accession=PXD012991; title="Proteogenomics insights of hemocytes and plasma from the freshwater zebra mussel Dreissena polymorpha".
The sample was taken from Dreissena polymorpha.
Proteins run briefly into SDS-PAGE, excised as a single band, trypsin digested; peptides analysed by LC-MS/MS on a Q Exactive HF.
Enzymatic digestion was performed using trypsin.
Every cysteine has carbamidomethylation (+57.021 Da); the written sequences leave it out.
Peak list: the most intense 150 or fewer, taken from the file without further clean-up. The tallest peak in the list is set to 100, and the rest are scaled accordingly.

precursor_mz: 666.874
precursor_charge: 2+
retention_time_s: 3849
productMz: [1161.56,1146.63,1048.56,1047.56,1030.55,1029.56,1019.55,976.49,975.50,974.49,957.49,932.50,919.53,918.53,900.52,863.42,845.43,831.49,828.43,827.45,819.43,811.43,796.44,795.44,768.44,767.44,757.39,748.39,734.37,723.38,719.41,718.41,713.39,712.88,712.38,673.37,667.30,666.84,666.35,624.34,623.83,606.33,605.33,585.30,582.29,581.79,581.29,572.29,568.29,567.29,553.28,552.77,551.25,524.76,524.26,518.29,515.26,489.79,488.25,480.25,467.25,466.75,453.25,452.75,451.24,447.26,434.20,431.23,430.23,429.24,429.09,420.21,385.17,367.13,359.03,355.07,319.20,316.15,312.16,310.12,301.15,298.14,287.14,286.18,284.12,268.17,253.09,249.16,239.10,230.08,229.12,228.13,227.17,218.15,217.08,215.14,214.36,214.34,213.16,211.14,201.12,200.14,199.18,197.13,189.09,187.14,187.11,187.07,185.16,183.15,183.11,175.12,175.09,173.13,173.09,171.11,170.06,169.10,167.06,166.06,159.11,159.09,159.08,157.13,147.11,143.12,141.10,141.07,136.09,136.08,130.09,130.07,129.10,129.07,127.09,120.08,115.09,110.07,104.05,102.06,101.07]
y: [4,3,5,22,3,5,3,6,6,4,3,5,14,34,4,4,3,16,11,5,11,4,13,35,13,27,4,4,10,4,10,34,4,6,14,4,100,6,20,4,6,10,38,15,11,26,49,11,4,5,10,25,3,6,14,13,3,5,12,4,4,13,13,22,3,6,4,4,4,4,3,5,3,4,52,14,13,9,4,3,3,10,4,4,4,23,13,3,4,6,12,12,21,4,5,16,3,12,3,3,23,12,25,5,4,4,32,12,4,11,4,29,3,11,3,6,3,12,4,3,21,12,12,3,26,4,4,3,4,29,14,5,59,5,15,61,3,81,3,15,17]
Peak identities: 129.10 y1-H2O | 605.33 y6 | 918.53 y9 | 718.41 y7 | 187.11 b2 | 147.11 y1 | 268.17 b3-H2O | 201.12 y2-NH3 | 1047.56 y10 | 159.11 a2 | 101.07 Imm-Q | 831.49 y8 | 102.06 Imm-E | 130.09 y1-NH3 | 919.53 y9 isotope | 319.20 y3 | 518.29 y5 | 169.10 b2-H2O | 200.14 y2-H2O | 298.14 internal SVE-H2O | 606.33 y6 isotope | 719.41 y7 isotope | 316.15 internal SVE | 447.26 y4 | 1029.56 y10-H2O | 1048.56 y10 isotope | 218.15 y2 | 287.14 internal SAQ | 900.52 y9-H2O | 430.23 y4-NH3 | 429.24 y4-H2O | 286.18 b3 | 1030.55 y10-NH3 | 1146.63 y11 | 301.15 internal AQT
Rank 1: VSVESLLSAQTAK [99%]
Elemental formula: C57H101N15O21; Theoretical neutral mass: 1331.7296 Da; Protein: mRNA m(6)A methyltransferase (DPMN_070589, A0A9D3Z6G5); Species: Dreissena polymorpha; Order taken from the database: V1-S2